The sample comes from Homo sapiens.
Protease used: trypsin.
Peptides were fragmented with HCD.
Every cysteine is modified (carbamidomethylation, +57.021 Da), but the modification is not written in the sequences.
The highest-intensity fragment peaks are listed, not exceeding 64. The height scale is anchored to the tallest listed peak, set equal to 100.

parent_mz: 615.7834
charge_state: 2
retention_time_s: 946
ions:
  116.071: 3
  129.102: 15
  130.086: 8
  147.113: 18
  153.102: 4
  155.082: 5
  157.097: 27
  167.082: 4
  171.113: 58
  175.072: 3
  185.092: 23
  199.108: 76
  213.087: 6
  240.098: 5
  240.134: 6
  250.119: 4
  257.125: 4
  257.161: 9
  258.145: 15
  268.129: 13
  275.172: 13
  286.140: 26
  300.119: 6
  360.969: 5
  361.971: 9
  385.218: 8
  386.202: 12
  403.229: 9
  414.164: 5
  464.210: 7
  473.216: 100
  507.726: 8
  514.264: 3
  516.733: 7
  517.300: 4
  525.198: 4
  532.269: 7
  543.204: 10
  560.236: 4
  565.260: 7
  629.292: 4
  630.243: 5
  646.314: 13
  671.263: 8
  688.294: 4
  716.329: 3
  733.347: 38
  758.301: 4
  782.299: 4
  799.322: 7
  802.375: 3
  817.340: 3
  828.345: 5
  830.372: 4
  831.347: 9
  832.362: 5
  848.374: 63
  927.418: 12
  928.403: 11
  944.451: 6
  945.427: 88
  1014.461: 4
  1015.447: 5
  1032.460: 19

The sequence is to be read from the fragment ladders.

Precursor m/z = 615.7834, charge = 2+, neutral mass = 1229.552 Da.

The y series is read from the C-terminus and starts from water plus a proton (19.018):
y1 147.113: +128.095 = K
y2 275.172: +128.059 = Q
y3 403.229: +128.057 = Q
y4 532.269: +129.040 = E
y5 646.314: +114.045 = N
y6 733.347: +87.033 = S
y7 848.374: +115.027 = a mass that would fit D
y8 945.427: +97.053 = P
y9 1032.460: +87.033 = S
How far from the last y ion to MH+? 198.10 = a gap, perhaps P + T

With a proton (1.007) as the starting point, the b ladder from the N-terminus reads:
b2 199.108: +198.101 = a gap, perhaps P + T
b3 286.140: +87.032 = S

Partial sequence: <198.101>SP<115.027>SNEQQK.

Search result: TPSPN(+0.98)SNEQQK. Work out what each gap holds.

198.101 = TP (calculated 198.100)
115.027 = N(+0.98) (calculated 115.027)
Whole peptide: calculated 1229.552 Da, measured 1229.552.

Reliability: 0.99
Peak labels:
* 147.11 = y1
* 275.17 = y2
* 403.23 = y3
* 532.27 = y4
* 646.31 = y5
* 733.35 = y6
* 848.37 = y7
* 945.43 = y8
* 473.22 = y8 2+
* 1032.46 = y9
* 516.73 = y9 2+
* 565.26 = y10 2+
* 199.11 = b2
* 286.14 = b3
* 129.10 = y1-H2O
* 130.09 = y1-NH3
* 257.16 = y2-H2O
* 385.22 = y3-H2O
* 386.20 = y3-NH3
* 514.26 = y4-H2O
* 629.29 = y5-NH3
* 831.35 = y7-NH3
* 927.42 = y8-H2O
* 928.40 = y8-NH3
* 464.21 = y8-H2O 2+
* 507.73 = y9-H2O 2+
* 268.13 = b3-H2O
* 171.11 = a2
* 258.15 = a3
* 157.10 = internal-PS-CO
* 167.08 = internal-PS-H2O
* 185.09 = internal-PS
* 213.09 = internal-PN(+0.98)
* 257.13 = internal-QQ
* 300.12 = internal-SPN(+0.98)
* 414.16 = internal-PN(+0.98)SN
* 543.20 = internal-PN(+0.98)SNE
* 671.26 = internal-PN(+0.98)SNEQ